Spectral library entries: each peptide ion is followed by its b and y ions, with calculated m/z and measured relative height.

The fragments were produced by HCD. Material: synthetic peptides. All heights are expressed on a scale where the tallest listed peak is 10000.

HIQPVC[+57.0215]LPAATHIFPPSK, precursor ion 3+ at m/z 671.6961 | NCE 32
```
147.113;2939 y1
251.150;5063 b2
288.163;809 y5(2+)
288.169;809 b5(2+)
331.198;879 y3
379.209;3018 b3
413.235;1158 y7(2+)
428.250;10000 y4
575.319;7778 y5
575.330;7778 b5
583.322;2500 y11(2+)
663.343;2383 b12(2+)
719.879;1488 y13(2+)
719.885;1488 b13(2+)
735.361;4292 b6
793.419;975 b14(2+)
817.940;1197 y15(2+)
825.462;1184 y7
848.445;3843 b7
926.509;1028 y8
997.547;1036 y9
1068.584;1227 y10
1165.636;7349 y11
```

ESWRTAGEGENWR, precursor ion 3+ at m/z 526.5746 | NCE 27
```
175.119;1495 y1
217.082;531 b2
238.124;329 y3(2+)
331.156;1087 y5(2+)
361.198;1555 y2
424.188;420 y7(2+)
459.209;270 b8(2+)
475.241;4873 y3
588.281;1946 y10(2+)
604.284;2028 y4
660.310;198 b5
661.305;10000 y5
681.321;5552 y11(2+)
724.837;2479 y12(2+)
731.347;635 b6
788.369;545 b7
790.348;1562 y6
847.369;5430 y7
917.411;423 b8
918.406;502 y8
974.433;213 b9
1019.454;146 y9
```

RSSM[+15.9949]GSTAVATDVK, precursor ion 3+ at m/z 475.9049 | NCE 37
```
147.113;4651 y1
239.608;2296 b4(2+)
244.140;1864 b2
246.181;9302 y2
268.118;914 b5(2+)
311.634;558 b6(2+)
316.684;240 y6(2+)
331.172;3240 b3
361.208;2140 y3
462.256;3740 y4
478.208;2499 b4
533.293;10000 y5
535.229;7144 b5
622.261;1476 b6
632.361;5356 y6
703.398;2859 y7
723.309;2725 b7
794.346;2988 b8
804.446;1130 y8
893.415;228 b9
964.452;193 b10
```

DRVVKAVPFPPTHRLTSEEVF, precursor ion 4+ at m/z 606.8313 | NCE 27
```
166.086;4319 y1
265.155;563 y2
272.135;23 b2
335.206;82 b6(2+)
371.204;20 b3
384.740;533 b7(2+)
433.266;185 b8(2+)
470.272;211 b4
506.801;648 b9(2+)
534.307;179 b14(3+)
555.327;322 b10(2+)
598.367;163 b5
605.684;91 b16(3+)
634.695;90 b17(3+)
654.377;56 b12(2+)
669.404;92 b6
677.709;801 b18(3+)
706.862;336 y12(2+)
720.724;10000 b19(3+)
753.746;3914 b20(3+)
768.473;593 b7
828.923;246 y14(2+)
1012.594;454 b9
1080.582;705 b19(2+)
```

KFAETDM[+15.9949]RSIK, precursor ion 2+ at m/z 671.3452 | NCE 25
```
147.113;1045 y1
276.171;950 b2
533.763;1176 y9(2+)
598.292;7007 b10(2+)
607.298;10000 y10(2+)
650.365;3198 y5
692.325;3811 b6
765.392;734 y6
866.440;1300 y7
995.461;1089 b8
995.483;1089 y8
1066.520;2666 y9
1195.578;767 b10
1213.588;1538 y10
```

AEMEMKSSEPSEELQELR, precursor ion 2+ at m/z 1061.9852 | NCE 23
```
175.119;617 y1
288.203;1774 y2
332.127;489 b3
461.170;1560 b4
545.304;469 y4
592.211;2241 b5
702.336;440 y12(2+)
720.305;1705 b6
766.384;1251 y13(2+)
807.338;2148 b7
831.904;2467 y14(2+)
894.370;745 b8
896.425;440 y15(2+)
961.945;2458 y16(2+)
1023.412;5947 b9
1100.558;10000 y9
1229.601;1766 y10
1316.633;1925 y11
1403.665;4478 y12
```

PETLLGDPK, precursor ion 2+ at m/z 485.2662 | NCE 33
```
147.113;1150 y1
227.103;1989 b2
244.166;10000 y2
328.150;1686 b3
359.193;144 y3
416.214;440 y4
441.234;1018 b4
529.298;577 y5
554.318;364 b5
611.340;85 b6
642.382;360 y6
726.367;1033 b7
743.430;1621 y7
872.472;692 y8
```

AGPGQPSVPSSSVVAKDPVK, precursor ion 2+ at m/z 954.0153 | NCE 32
```
147.113;482 y1
283.140;5244 b4
343.234;1932 y3
411.199;2949 b5
586.356;516 y5
595.283;433 b7
607.343;459 y12(2+)
657.393;1365 y6
694.352;1482 b8
748.920;1531 y15(2+)
756.461;929 y7
889.986;889 y18(2+)
942.562;388 y9
1213.679;9102 y12
1312.747;820 y13
1399.779;585 y14
1496.832;10000 y15
1564.797;666 b17
```